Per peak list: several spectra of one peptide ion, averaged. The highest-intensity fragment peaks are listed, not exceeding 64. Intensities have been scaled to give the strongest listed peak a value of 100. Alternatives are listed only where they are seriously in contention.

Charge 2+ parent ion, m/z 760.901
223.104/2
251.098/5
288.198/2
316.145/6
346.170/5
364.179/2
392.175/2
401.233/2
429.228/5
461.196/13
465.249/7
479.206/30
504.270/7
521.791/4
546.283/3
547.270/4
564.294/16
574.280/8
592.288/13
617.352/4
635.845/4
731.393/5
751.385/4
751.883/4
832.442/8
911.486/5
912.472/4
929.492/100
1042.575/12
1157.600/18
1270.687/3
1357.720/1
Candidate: YSIDLPTNLSEIR
ID confidence: confident
Modified residues: none
Calculated mass: 1519.7882 Da
Share of listed intensity explained: 95%
Assignments: 223.104 a2; 251.098 b2; 288.198 y2; 316.145 internal SID; 346.170 b3-H2O; 364.179 b3; 429.228 internal SIDL; 461.196 b4-H2O; 465.249 y8 2+; 479.206 b4; 504.270 y4; 521.791 y9 2+; 564.294 a5; 574.280 b5-H2O; 592.288 b5; 617.352 y5; 635.845 y11 2+; 731.393 y6; 751.883 parent-H2O 2+; 832.442 y7; 911.486 y8-H2O; 912.472 y8-NH3; 929.492 y8; 1042.575 y9; 1157.600 y10; 1270.687 y11; 1357.720 y12

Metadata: The biological material was derived from Zea mays. MS2 fragmentation method: CID.